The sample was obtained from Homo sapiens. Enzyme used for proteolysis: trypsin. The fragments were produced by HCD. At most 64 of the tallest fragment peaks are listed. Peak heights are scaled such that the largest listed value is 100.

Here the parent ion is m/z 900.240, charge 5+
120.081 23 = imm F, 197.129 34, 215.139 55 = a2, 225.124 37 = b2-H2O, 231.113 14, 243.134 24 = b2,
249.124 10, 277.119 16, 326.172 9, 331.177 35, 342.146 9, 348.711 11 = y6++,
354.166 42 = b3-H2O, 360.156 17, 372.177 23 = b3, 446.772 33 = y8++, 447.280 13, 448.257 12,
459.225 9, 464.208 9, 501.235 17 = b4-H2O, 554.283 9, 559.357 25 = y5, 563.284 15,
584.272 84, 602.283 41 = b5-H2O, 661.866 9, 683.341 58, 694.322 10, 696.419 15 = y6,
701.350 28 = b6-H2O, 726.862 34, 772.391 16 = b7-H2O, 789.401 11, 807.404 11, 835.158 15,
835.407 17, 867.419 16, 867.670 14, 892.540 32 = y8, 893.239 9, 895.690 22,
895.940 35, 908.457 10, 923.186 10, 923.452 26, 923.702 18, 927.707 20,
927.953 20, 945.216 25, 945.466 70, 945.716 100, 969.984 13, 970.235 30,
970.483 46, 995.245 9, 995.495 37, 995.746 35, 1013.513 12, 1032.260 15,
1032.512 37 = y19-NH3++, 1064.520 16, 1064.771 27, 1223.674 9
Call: ELEFTVAQLEGQFHQENAKDTQGQTDVMVNTDPVHGLLTR with an M+1 precursor [30%]; ELEFTVAQLEGQFHQENAKDTQGQTDVMVN(deam)TDPVHGLLTR [5%]; ELEFTVAQLEGQFHQEN(deam)AKDTQGQTDVMVNTDPVHGLLTR [5%]